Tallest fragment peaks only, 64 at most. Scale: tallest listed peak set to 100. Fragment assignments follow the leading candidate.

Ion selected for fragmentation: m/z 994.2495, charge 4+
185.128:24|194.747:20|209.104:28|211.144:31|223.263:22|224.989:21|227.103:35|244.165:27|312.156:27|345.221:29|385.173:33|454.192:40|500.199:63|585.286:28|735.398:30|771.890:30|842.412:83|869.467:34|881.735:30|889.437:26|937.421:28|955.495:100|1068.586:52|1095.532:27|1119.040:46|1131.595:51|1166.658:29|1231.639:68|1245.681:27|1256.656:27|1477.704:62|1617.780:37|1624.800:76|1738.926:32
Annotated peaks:
internal LP	211.14
internal PSAE	385.17
internal PSAED	500.20
y7	842.41
b15++	869.47
y8	955.50
y9	1068.59
y19++	1119.04
b10	1166.66
y10	1231.64
y12	1477.70
y13	1624.80
Proposed peptides:
1) LKETVNRLPDGSWQLPSAEDIFMDYLLSENHSIR | toss-up
Neutral mass: 3972.969 Da

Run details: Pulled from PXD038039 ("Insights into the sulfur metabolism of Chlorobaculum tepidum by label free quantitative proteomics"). The biological source of the sample is Chlorobaculum tepidum TLS. Recorded for this sample: material: whole cell lysate; time: 20 hours post incubation. Cleavage enzyme: trypsin. Peptide fragmentation: HCD.